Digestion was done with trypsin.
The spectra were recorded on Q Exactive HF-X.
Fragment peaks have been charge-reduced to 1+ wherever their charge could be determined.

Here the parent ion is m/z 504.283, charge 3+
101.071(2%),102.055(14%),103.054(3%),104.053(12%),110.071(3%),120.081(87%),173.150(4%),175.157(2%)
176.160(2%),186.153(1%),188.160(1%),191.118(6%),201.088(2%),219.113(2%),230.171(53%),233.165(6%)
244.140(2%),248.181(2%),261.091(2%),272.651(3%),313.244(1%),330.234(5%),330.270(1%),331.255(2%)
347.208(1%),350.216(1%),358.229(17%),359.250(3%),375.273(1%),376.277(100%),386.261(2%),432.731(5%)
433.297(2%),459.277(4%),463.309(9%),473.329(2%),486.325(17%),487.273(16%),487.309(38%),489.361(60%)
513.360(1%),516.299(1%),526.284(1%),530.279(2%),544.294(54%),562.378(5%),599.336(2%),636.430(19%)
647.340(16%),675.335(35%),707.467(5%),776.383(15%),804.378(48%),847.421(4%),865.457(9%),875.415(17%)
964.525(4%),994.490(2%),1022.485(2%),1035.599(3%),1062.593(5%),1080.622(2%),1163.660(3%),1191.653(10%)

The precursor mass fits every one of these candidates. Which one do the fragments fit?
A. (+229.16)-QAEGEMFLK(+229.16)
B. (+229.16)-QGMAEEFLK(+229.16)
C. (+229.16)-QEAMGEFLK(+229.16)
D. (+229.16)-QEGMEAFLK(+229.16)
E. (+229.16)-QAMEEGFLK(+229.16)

Candidate D: (+229.16)-QEGMEAFLK(+229.16). Matching b and y ions: 6 for A, 6 for B, 7 for C, 11 for D and 6 for E.

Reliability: almost certain
Ions assigned: y_1 (376.277); immonium F (120.081); y_2 (489.361); b_3 (544.294); cleaved tag (230.171); b_5 (804.378); b_4 (675.335); y_3 (636.430); b_1 (358.229); b_6 (875.415); a_4 (647.340); b_2 (487.273); a_5 (776.383); immonium E (102.055); immonium M (104.053); int(AF-CO) (191.118); y_4 (707.467); a_1 (330.234); a_2 (459.277); a_6 (847.421); y_1-NH3 (359.250); int(AF) (219.113); int(ME) (261.091); int(EA) (201.088); a_7 (994.490); immonium Q (101.071); b_7 (1022.485); b_3-H2O (526.284); a_3 (516.299)